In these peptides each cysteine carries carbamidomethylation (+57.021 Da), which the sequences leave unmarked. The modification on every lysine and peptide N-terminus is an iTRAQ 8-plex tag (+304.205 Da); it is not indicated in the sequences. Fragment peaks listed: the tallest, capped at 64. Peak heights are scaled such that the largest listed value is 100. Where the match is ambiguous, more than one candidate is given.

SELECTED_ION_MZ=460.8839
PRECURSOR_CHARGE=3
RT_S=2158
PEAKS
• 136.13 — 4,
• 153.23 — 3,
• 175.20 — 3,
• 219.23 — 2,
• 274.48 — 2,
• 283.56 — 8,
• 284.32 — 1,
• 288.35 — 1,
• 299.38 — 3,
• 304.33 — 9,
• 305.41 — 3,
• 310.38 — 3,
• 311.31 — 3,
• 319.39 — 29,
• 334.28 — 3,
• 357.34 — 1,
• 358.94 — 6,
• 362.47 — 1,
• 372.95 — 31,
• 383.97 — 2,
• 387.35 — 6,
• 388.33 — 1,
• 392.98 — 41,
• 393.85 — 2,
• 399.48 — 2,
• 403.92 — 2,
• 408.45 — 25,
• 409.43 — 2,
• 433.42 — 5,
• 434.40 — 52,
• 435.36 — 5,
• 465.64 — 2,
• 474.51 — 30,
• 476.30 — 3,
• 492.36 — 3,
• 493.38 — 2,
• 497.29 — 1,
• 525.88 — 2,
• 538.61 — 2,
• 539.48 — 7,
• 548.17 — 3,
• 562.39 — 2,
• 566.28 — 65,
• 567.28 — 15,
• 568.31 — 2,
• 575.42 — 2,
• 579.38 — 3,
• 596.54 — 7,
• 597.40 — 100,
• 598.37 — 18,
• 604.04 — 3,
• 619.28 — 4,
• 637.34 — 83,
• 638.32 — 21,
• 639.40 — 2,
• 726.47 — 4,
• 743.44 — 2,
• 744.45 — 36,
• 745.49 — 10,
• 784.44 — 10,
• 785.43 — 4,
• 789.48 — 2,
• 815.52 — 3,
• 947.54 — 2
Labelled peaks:
mz,ion
175.20,y1
304.33,y2
566.28,y4
283.56,y4 2+
637.34,y5
319.39,y5 2+
784.44,y6
392.98,y6 2+
474.51,y7 2+
434.40,b1
597.40,b2
744.45,b3
372.95,b3 2+
815.52,b4
408.45,b4 2+
539.48,b6 2+
604.04,b7 2+
619.28,y5-H2O
579.38,b2-H2O
726.47,b3-H2O
136.13,Y immonium
435.36,b1 isotope
567.28,y4 isotope
598.37,b2 isotope
638.32,y5 isotope
745.49,b3 isotope
785.43,y6 isotope
Shortlist:
#1 EYFADM[Oxidation]ER, confident, 99%
Formula: C53[13C]7H89N14[15N]O20S
Mass error: -2.6 ppm
Share of listed intensity explained: 87%
Bond coverage: 6 of 7
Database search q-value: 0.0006

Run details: Sample source (organism): Rattus rattus. The sample: material: INS-1E insulinoma cells; strain: INS-1E. Protease used: trypsin. Mass spectrometer: LTQ Orbitrap Velos. Fragmentation method: CID. Fragment tolerance: 0.5 m/z.